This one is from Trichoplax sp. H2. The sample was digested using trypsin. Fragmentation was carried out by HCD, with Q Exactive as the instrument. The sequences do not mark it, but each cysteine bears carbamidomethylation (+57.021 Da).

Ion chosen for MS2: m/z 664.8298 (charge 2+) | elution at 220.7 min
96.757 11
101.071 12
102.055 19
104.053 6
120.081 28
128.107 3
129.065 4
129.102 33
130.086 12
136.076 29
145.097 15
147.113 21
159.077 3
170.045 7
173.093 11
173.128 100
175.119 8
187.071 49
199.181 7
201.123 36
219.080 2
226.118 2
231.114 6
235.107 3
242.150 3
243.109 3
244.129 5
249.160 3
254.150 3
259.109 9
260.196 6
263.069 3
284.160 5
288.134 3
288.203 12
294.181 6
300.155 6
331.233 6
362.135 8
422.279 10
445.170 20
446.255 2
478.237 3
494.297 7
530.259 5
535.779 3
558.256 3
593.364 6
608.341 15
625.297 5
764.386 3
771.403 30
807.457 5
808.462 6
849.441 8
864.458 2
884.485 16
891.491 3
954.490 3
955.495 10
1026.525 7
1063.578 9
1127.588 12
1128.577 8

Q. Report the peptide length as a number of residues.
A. Its length is 11 residues.

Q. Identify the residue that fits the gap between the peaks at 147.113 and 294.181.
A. The gap amounts to 147.068; the matching residue is phenylalanine (F) at residue mass 147.068.

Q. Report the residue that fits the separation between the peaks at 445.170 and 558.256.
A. Observed 113.086, residue mass 113.084, matched to leucine or isoleucine (L/I).

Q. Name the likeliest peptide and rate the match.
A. [Gln->pyro-Glu]-QFGEIYADKFK
Probability: 0.99

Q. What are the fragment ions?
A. y1-H2O 129.102, y6 771.403, imm. Y 136.076, imm. F 120.081, y1 147.113, b4 445.170, imm. E 102.055, y7 884.485, y5 608.341, imm. Q 101.071, y1-NH3 130.086, y3 422.279, b2 259.109, int(GEI) 300.155, a2 231.114, y2 294.181, a5 530.259, b5 558.256, a3 288.134, y9^2 535.779
Likely also present: TVTAM[Oxidation]DVVYALK [z=2] - b2 201.123, y2 260.196, y3 331.233, y4 494.297, y5 593.364, y7 807.457, y8 954.490